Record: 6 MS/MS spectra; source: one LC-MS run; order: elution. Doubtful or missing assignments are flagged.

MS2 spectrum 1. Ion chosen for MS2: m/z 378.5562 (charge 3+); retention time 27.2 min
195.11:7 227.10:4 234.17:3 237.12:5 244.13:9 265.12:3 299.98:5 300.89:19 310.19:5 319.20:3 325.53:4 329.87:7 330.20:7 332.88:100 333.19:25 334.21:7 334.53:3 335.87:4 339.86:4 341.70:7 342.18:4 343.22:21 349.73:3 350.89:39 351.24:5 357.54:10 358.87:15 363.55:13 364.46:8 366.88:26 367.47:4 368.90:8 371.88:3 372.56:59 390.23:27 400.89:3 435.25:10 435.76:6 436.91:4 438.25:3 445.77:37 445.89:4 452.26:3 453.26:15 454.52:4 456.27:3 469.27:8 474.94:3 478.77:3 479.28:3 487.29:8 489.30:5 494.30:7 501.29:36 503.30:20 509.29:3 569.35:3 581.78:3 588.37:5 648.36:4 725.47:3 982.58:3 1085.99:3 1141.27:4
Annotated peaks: {"y2": 244.13, "y4": 469.27, "y6++": 341.70, "b4": 452.26, "b5": 509.29, "b6++": 333.19, "b8++": 445.77, "b9++": 494.30, "y2-NH3": 227.10, "y9-NH3++": 503.30, "b6-NH3": 648.36, "precursor-H2O+++": 372.56}
Possible identities: {"[Gln->pyro-Glu]-QARLGRPKPQ": "moderate"}

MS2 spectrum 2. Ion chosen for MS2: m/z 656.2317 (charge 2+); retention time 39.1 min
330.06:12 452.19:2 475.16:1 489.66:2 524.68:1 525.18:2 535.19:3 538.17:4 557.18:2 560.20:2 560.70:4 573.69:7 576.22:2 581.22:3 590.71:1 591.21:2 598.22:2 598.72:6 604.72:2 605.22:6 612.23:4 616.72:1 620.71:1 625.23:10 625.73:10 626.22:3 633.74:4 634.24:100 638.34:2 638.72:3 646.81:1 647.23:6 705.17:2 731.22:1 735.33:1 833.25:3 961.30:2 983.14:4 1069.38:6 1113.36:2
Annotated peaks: none made
Possible identities: not identified

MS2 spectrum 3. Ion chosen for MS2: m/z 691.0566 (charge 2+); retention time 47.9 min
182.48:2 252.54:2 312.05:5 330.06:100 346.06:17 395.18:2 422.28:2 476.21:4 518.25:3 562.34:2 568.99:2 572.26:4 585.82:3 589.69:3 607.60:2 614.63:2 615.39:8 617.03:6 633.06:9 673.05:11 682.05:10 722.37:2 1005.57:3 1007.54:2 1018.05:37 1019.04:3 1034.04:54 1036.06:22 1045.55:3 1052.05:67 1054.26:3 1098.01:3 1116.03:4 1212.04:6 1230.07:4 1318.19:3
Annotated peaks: none made
Possible identities: unknown

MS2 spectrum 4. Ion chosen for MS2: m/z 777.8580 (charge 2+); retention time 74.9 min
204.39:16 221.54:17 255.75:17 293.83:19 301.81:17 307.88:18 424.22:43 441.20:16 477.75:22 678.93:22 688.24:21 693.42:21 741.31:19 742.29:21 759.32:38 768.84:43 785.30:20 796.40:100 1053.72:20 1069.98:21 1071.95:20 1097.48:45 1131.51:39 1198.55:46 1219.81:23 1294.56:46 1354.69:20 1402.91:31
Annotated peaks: none made
Possible identities: unidentified

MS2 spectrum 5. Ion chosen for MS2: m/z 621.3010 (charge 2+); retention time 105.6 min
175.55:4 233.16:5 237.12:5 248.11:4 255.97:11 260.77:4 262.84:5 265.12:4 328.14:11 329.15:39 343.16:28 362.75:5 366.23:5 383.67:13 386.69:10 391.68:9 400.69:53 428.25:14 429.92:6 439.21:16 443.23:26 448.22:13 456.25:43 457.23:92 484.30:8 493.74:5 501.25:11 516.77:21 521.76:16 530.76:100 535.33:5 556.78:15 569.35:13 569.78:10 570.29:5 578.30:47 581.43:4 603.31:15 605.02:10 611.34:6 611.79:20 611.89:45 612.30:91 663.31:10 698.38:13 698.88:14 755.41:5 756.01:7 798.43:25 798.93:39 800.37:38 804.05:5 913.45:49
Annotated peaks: none made
Possible identities: no peptide assigned

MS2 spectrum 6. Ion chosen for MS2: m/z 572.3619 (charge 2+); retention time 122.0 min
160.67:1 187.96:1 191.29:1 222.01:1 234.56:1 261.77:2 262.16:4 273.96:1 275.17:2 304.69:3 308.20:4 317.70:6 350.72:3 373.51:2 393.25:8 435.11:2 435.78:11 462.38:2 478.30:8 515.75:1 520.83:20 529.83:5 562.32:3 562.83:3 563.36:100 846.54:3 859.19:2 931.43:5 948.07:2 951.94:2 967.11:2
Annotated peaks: none made
Possible identities: unknown

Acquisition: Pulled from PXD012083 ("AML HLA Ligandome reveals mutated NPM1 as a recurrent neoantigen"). Sample origin: Homo sapiens. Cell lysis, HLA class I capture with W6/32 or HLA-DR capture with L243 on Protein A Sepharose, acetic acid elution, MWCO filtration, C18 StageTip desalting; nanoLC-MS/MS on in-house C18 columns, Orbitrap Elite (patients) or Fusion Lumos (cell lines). The sample: material: peripheral blood mononuclear cells; clinical group: acute myeloid leukemia; extract: HLA-bound peptides (immunoprecipitation). Which protease was used? None; the peptides were measured undigested. The peptide ions were fragmented by CID.